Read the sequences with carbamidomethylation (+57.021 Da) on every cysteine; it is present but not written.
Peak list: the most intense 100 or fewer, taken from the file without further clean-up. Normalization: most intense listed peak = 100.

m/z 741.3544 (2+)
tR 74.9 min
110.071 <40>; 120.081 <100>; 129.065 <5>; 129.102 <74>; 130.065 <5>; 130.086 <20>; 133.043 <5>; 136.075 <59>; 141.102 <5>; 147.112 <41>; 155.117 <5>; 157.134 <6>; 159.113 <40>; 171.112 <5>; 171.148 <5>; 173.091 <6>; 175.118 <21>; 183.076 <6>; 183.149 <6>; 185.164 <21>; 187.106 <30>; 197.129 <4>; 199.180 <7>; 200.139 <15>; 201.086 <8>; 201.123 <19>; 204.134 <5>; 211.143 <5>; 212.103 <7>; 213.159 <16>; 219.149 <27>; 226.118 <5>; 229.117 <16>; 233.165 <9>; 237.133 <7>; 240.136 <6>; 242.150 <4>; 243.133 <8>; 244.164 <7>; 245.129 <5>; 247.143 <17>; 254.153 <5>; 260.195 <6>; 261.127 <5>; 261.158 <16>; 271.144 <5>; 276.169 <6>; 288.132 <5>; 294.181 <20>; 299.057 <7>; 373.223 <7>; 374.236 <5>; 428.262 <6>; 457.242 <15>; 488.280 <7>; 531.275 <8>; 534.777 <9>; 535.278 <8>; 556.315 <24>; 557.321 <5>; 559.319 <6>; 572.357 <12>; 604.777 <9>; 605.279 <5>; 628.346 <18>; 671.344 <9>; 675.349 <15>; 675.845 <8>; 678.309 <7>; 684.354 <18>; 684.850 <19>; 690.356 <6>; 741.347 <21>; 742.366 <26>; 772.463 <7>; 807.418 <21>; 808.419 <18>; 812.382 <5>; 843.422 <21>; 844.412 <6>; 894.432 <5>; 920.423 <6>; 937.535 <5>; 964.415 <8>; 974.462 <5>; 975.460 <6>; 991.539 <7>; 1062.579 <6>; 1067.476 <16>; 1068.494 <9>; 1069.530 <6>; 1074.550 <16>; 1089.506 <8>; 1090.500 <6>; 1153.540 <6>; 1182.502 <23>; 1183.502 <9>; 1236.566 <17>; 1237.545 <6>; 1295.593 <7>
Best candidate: SVIDFDDMAGGLNK
Posterior probability: 99%
Modifications: none; Elemental formula: C63H100N16O23S; Theoretical neutral mass: 1480.6868 Da; Bond coverage: 10 of 13; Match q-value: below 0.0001; From protein: Signal recognition particle 54 kDa protein (A0A7M7QI41); Location: 58-71; Protein's organism: Nasonia vitripennis; Neutral mass: 1480.694 Da; Order not shown by the fragments: S1-V2
Marked peaks: 147.112 -> y1, 261.158 -> y2, 374.236 -> y3, 488.280 -> y5, 559.319 -> y6, 690.356 -> y7, 920.423 -> y9, 1067.476 -> y10, 1182.502 -> y11, 1295.593 -> y12, 187.106 -> b2, 129.102 -> y1-H2O, 130.086 -> y1-NH3, 159.113 -> a2, 741.347 -> precursor^2, 120.081 -> imm(F), 1183.502 -> y11 M+1

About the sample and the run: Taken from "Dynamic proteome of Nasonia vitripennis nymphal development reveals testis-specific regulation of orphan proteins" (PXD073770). Derived from Nasonia vitripennis. Enzyme: trypsin. Instrument of acquisition: Q Exactive HF.